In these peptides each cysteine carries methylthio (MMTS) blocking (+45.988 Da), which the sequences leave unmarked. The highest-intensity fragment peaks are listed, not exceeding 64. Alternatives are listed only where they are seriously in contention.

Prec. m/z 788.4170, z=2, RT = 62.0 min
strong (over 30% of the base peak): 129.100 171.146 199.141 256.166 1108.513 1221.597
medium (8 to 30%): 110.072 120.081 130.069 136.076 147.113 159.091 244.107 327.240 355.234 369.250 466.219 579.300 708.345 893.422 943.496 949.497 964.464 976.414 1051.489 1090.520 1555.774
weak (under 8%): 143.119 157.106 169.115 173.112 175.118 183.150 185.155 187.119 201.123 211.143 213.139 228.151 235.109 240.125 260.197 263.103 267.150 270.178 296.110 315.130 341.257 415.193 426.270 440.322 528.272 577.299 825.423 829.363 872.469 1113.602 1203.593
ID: VVGVLGSAGQELGCLK
Conf.: high
PTMs: only the fixed ones; Molecular formula: C67H118N18O21S2; Theoretical neutral mass: 1574.8160 Da; Precursor mass error: +2.2 ppm; Cleavages seen: 11 of 15; Observed mass: 1574.819 Da; Residues whose order the peaks leave open: V1-G3, G9-Q10, G13-C14
Annotated peaks: 147.11 is y1; 171.15 is a2; 256.17 is b3; 260.20 is y2; 315.13 is internal-GQE; 327.24 is a4; 355.23 is b4; 369.25 is internal-VGVL; 466.22 is y4; 579.30 is y5; 708.35 is y6; 893.42 is y8; 964.46 is y9; 1051.49 is y10; 1108.51 is y11; 1203.59 is y12-H2O; 1221.60 is y12

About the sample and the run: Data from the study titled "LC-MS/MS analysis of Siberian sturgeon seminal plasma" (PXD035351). Derived from Acipenser baerii. The sample: material: seminal plasma; treatment: LH-RH injection. Enzyme used for proteolysis: trypsin. The mass spectrometer was Orbitrap Exploris 480.